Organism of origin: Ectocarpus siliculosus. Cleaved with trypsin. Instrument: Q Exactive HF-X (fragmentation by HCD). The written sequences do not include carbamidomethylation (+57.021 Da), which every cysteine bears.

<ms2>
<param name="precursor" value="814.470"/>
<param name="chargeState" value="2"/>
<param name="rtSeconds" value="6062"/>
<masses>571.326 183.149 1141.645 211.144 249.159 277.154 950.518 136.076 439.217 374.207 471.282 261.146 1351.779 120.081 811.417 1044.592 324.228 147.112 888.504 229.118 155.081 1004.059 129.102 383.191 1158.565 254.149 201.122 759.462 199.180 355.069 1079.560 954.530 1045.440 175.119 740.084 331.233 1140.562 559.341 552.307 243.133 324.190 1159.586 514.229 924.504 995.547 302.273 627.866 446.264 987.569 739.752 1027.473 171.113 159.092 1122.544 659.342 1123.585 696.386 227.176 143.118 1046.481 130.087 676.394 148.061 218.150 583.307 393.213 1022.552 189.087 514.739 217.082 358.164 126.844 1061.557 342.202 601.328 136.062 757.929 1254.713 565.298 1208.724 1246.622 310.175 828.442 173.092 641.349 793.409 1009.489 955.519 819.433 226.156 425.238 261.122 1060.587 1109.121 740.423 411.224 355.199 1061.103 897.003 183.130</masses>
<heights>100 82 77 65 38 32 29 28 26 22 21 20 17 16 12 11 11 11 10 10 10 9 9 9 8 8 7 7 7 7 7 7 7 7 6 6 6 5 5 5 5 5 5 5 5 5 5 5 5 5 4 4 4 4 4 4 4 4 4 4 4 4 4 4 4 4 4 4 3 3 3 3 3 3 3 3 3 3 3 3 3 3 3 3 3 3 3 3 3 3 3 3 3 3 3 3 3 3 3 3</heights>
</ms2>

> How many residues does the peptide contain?
It contains 15 residues.

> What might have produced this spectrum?
LYPLPGVESLLDLAK [99%]

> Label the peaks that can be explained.
- 571.326: y(11)^2
- 183.149: internal PL-CO
- 1141.645: y(11)
- 211.144: internal PL
- 249.159: a(2)
- 277.154: b(2)
- 136.076: imm. Y
- 374.207: b(3)
- 1351.779: y(13)
- 1044.592: y(10)
- 147.112: y(1)
- 888.504: y(8)
- 229.118: internal VE
- 155.081: internal PG
- 129.102: y(1)-H2O
- 383.191: internal PGVE
- 254.149: internal PGV
- 201.122: y(2)-NH3
- 759.462: y(7)
- 199.180: internal LL-CO
- 331.233: y(3)
- 559.341: y(5)
- 627.866: y(12)^2
- 446.264: y(4)
- 987.569: y(9)
- 227.176: internal LL
- 130.087: y(1)-NH3
- 676.394: y(13)^2
- 218.150: y(2)
- 583.307: internal PGVESL
- 189.087: internal ES-CO
- 217.082: internal ES
- 342.202: internal LLD
- 757.929: y(14)^2
- 261.122: internal YP

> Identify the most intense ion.
mz=571.326; ion=y(11)^2; description=the last 11 residues (PGVESLLDLAK), charge 2+

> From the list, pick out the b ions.
b2 and b3.

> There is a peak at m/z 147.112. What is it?
m/z 147.112 represents y(1), namely the last residue (K), charge 1+.

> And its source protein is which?
Heat shock protein 40 like protein (Esi_0010_0004, D8LBV6), residues 40 to 54.